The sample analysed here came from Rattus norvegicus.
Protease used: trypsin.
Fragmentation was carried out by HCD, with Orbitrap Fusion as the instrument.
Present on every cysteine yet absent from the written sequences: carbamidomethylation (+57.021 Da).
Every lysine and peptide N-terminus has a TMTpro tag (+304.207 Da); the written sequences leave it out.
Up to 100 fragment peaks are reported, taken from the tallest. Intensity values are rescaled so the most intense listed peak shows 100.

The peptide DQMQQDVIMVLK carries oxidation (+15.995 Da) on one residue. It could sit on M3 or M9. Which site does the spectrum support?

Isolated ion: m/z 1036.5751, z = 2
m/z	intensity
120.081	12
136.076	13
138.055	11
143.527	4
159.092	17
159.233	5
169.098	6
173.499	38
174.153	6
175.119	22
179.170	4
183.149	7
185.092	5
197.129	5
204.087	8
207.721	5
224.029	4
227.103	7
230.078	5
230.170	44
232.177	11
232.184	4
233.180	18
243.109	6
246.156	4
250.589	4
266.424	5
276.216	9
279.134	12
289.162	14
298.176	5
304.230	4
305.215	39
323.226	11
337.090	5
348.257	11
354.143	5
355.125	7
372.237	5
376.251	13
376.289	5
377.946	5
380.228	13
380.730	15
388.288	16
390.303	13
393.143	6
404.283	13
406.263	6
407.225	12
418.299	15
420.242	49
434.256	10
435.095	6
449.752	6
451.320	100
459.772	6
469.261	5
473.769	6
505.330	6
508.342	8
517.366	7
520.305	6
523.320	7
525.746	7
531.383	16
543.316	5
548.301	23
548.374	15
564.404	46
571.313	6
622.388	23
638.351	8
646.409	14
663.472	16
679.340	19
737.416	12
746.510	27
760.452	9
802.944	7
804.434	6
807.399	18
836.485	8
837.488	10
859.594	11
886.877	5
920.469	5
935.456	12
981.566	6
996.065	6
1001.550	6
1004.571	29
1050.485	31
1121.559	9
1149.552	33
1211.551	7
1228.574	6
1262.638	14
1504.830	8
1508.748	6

M9 accounts for b3 at 679.340, b6 at 1050.485 and b7 at 1149.552, which M3 cannot do. The modification sits at M9, so the peptide is DQMQQDVIM(+15.99)VLK.

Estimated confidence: high
Labelled peaks:
305.215: whole tag
420.242: b1
451.320: y1
520.305: a2
548.301: b2
564.404: y2
663.472: y3
679.340: b3
746.510: y4-CH4SO
807.399: b4
859.594: y5-CH4SO
935.456: b5
1004.571: parent-CH4SO^2
1050.485: b6
1121.559: a7
1149.552: b7
1262.638: b8
1508.748: b10